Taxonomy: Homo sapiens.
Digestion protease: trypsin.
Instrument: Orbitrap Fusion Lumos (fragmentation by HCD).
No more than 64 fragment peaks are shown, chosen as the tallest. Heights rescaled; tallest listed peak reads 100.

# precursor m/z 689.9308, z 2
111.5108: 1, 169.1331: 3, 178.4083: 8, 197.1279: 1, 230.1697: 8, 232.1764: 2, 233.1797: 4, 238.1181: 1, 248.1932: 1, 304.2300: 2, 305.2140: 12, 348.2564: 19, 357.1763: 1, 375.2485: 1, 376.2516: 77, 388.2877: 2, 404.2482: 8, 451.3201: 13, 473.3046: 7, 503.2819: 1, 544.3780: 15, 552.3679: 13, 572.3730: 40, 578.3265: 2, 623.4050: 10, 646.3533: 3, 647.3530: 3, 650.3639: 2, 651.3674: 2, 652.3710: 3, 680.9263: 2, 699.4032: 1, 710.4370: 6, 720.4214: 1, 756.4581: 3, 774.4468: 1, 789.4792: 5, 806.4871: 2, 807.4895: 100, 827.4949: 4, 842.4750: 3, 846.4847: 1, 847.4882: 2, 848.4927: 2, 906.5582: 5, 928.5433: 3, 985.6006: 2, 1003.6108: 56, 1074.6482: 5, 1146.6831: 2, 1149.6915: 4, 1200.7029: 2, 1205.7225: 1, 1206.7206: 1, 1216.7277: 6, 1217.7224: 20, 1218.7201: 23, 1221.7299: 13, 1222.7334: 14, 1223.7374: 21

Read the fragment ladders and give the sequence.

The neutral mass calculated from the precursor m/z 689.9308 and charge 2+ is 1377.847 Da.

y ions read from the C-terminal end; the starting point is water plus a proton (19.018):
y1 451.3201: +432.3023 = K(+304.21)
y2 552.3679: +101.0478 = T
y3 623.4050: +71.0371 = A
y4 710.4370: +87.0320 = S
y5 807.4895: +97.0525 = P
y6 906.5582: +99.0687 = V
y7 1003.6108: +97.0526 = P
Taking the last y ion from MH+ leaves 375.24 = A with the terminal +304.21

The b ions, taken from the N-terminus, build up from a proton (1.007):
b1 376.2516: +375.2443 = A with the terminal +304.21
b2 473.3046: +97.0530 = P
b3 572.3730: +99.0684 = V
b5 756.4581: +184.0851 = tentatively P + S, order unknown
b6 827.4949: +71.0368 = A
b7 928.5433: +101.0484 = T
Delta mass, final b ion to full peptide (MH+ minus water): 432.30 = K(+304.21)

[TMTpro]-APVPSATK[TMTpro], calculated mass 1377.848 Da, is the peptide that was matched.

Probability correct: 0.99
Peak annotations:
y1: 451.3201
y2: 552.3679
y3: 623.4050
y4: 710.4370
y5: 807.4895
y5²⁺: 404.2482
y6: 906.5582
y7: 1003.6108
b1: 376.2516
b2: 473.3046
b3: 572.3730
b5: 756.4581
b6: 827.4949
b7: 928.5433
y5-H2O: 789.4792
y7-H2O: 985.6006
a1: 348.2564
a3: 544.3780
precursor-H2O²⁺: 680.9263
PV-CO internal: 169.1331
PV internal: 197.1279
PSAT internal: 357.1763
intact tag: 305.2140